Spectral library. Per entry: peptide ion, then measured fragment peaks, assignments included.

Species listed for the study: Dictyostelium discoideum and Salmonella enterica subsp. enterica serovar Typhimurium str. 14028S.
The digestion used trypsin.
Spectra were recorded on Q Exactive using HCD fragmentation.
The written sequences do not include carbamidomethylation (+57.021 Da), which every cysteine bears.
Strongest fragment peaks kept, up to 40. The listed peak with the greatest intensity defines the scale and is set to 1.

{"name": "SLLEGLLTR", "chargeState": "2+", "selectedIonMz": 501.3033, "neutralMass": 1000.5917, "m_z": [101.059, 102.055, 102.091, 111.044, 119.049, 120.081, 128.106, 129.054, 133.085, 136.075, 147.065, 158.092, 173.112, 173.128, 175.118, 199.180, 201.122, 209.127, 215.138, 243.132, 246.132, 259.139, 271.128, 271.176, 276.165, 297.241, 300.154, 302.195, 314.206, 372.222, 385.243, 389.248, 559.354, 619.303, 670.382, 688.396, 719.407, 720.399, 801.328, 801.479], "intensity": [0.047, 0.042, 0.047, 0.169, 0.021, 0.050, 0.019, 0.149, 0.043, 0.020, 0.086, 0.024, 0.021, 1.000, 0.087, 0.023, 0.456, 0.015, 0.131, 0.109, 0.019, 0.025, 0.015, 0.020, 0.062, 0.046, 0.042, 0.021, 0.065, 0.020, 0.023, 0.085, 0.630, 0.048, 0.059, 0.585, 0.023, 0.015, 0.016, 0.702], "label": ["", "Imm-E", "", "", "", "", "", "", "", "", "", "y1-NH3", "", "a2", "y1", "", "b2", "", "int LT", "int LE", "", "y2-NH3", "", "y5-H2O(2+)", "y2", "", "int LEG", "", "b3", "y3-NH3", "int GLLT", "y3", "y5", "", "y6-H2O", "y6", "", "", "", "y7"]}
Confidence in the match: 0.99

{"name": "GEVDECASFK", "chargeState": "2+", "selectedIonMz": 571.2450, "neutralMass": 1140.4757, "m_z": [102.055, 120.081, 129.102, 130.086, 136.075, 141.066, 147.113, 159.076, 169.097, 175.119, 183.112, 187.071, 187.107, 215.101, 226.118, 234.145, 237.123, 244.129, 245.076, 249.159, 265.118, 265.959, 277.154, 294.180, 301.155, 360.191, 378.204, 381.213, 452.249, 486.293, 584.280, 601.304, 612.279, 741.319, 764.368, 765.359, 856.348, 865.413, 955.419, 1028.465], "intensity": [0.073, 0.275, 0.264, 0.135, 0.774, 0.287, 0.255, 0.459, 0.070, 0.163, 0.074, 0.636, 0.133, 0.101, 0.068, 0.092, 0.155, 0.084, 0.075, 0.606, 0.082, 0.079, 0.251, 0.094, 0.207, 0.162, 0.108, 0.188, 0.082, 0.176, 0.085, 1.000, 0.215, 0.258, 0.243, 0.071, 0.641, 0.706, 0.296, 0.080], "label": ["Imm-E", "Imm-F", "y1-H2O", "y1-NH3", "", "", "y1", "a2", "", "", "", "b2", "", "", "", "", "", "", "", "", "", "", "y2-NH3", "y2", "", "", "", "y3", "y4", "", "", "", "y5", "y6", "", "", "y7", "", "y8", ""]}
Confidence in the match: 0.99